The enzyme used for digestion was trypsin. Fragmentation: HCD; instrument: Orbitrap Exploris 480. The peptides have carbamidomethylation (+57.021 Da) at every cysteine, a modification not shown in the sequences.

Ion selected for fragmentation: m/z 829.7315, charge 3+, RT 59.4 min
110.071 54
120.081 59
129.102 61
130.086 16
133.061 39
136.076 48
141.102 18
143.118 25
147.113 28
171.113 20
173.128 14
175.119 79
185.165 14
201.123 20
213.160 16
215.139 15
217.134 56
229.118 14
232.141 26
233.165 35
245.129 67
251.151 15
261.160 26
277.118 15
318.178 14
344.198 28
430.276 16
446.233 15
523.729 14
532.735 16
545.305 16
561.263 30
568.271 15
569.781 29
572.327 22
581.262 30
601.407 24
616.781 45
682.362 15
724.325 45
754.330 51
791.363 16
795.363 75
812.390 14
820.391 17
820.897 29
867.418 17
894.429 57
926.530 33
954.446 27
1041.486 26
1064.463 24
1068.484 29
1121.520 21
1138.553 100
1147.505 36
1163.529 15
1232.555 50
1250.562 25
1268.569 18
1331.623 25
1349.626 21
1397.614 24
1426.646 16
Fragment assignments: 147.113 [y1] | 318.178 [y3] | 446.233 [y4] | 561.263 [y5] | 724.325 [y6] | 795.363 [y7] | 894.429 [y8] | 1041.486 [y9] | 1138.553 [y10] | 569.781 [y10^2] | 820.391 [y15^2] | 791.363 [b8] | 1064.463 [b11] | 532.735 [b11^2] | 1163.529 [b12] | 1250.562 [b13] | 1349.626 [b14] | 129.102 [y1-H2O] | 130.086 [y1-NH3] | 1121.520 [y10-NH3] | 523.729 [b11-H2O^2] | 1232.555 [b13-H2O] | 616.781 [b13-H2O^2] | 1331.623 [b14-H2O] | 141.102 [a2] | 143.118 [int(AV-CO)] | 171.113 [int(AV)] | 173.128 [int(TV-CO)] | 201.123 [int(TV)] | 217.134 [int(PF-CO)] | 245.129 [int(PF)] | 344.198 [int(VPF)] | 110.071 [H immonium] | 120.081 [F immonium] | 136.076 [Y immonium] | 820.897 [y15^2 M+1]
Shortlist: {"APDEAVAHGDTVSVPFVAYDQNGK": "99%"}
Chemical formula: C109H163N29O38
Calculated mass: 2486.1714 Da
Observed mass: 2486.173 Da
Peptide ends: one end was not made by the enzyme